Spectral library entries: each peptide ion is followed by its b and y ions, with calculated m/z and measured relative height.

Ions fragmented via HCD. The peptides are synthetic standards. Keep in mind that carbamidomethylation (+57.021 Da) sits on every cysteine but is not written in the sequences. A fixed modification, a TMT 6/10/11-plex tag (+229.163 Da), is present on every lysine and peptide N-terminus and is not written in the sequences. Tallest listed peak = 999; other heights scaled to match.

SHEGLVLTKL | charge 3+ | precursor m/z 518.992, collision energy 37
132.102:10 y1+, 227.634:60 b2++, 292.156:170 b3++, 317.202:30 b1+, 320.666:999 b4++, 377.208:460 b5++, 426.742:100 b6++, 454.261:130 b2+
489.360:170 y2+, 583.304:50 b3+, 590.407:360 y3+, 640.325:210 b4+, 703.492:260 y4+, 753.409:140 b5+, 802.560:60 y5+, 852.478:30 b6+

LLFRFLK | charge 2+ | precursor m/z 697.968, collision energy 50
343.254:999 b1+, 376.276:240 y1+, 380.258:10 b4++, 456.338:629 b2+, 489.360:120 y2+, 603.407:230 b3+, 636.428:80 y3+, 759.508:70 b4+
906.576:20 b5+, 1019.660:20 b6+

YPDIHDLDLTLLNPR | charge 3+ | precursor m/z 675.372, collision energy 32
175.119:80 y1+, 272.172:90 y2+, 386.215:140 y3+, 393.234:120 b1+, 428.232:250 b5++, 485.745:999 b6++, 499.299:150 y4+, 542.287:140 b7++
599.801:759 b8++, 605.313:979 b3+, 612.383:220 y5+, 653.859:250 y11++, 656.343:140 b9++, 706.867:80 b10++, 710.401:220 y12++, 713.430:400 y6+
718.397:470 b4+, 816.441:40 y14++, 819.951:40 b12++, 826.515:340 y7+, 855.456:30 b5+, 941.541:390 y8+, 1054.625:270 y9+, 1169.652:450 y10+
1306.711:30 y11+

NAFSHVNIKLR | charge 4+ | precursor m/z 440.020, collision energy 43
175.119:490 y1+, 288.203:70 y2+, 344.213:909 b1+, 370.243:40 y7+++, 379.776:30 y4++, 393.708:50 b5++, 415.250:999 b2+, 436.798:250 y5++
486.332:380 y6++, 500.264:30 b7++, 554.861:80 y7++, 562.319:529 b3+, 598.377:120 y8++, 645.461:20 y3+, 649.351:490 b4+, 758.545:30 y4+
786.410:30 b5+, 872.588:90 y5+, 971.656:50 y6+

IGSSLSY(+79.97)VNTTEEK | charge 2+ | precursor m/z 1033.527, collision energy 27
343.254:969 b1+, 376.276:999 y1+, 400.276:290 b2+, 487.308:400 b3+, 505.318:579 y2+, 574.340:400 b4+, 634.361:280 y3+, 646.802:60 y8++
687.424:450 b5+, 735.409:300 y4+, 774.456:230 b6+, 836.456:260 y5+, 950.499:370 y6+, 1017.486:270 b7+, 1049.568:290 y7+, 1116.554:250 b8+
1230.597:140 b9+, 1292.597:120 y8+, 1331.645:90 b10+, 1379.629:270 y9+, 1492.713:110 y10+, 1561.735:180 b12+, 1579.745:110 y11+, 1690.777:140 b13+
1723.799:240 y13+

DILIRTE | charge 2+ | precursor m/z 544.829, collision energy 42
148.060:150 y1+, 249.108:200 y2+, 345.197:609 b1+, 405.209:90 y3+, 420.779:210 b5++, 458.281:759 b2+, 471.303:50 b6++, 518.293:90 y4+
571.365:999 b3+, 631.377:100 y5+, 684.449:250 b4+, 744.461:519 y6+

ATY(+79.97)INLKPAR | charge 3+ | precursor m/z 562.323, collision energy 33
175.119:280 y1+, 246.156:20 y2+, 301.207:80 b1+, 343.209:549 y3+, 350.737:130 y4++, 402.255:30 b2+, 407.279:150 y5++, 464.301:40 y6++
520.843:20 y7++, 642.357:30 y8++, 645.285:60 b3+, 671.880:999 b7++, 692.881:110 y9++, 720.407:20 b8++, 755.925:310 b9++, 758.369:40 b4+
872.412:90 b5+, 985.496:40 b6+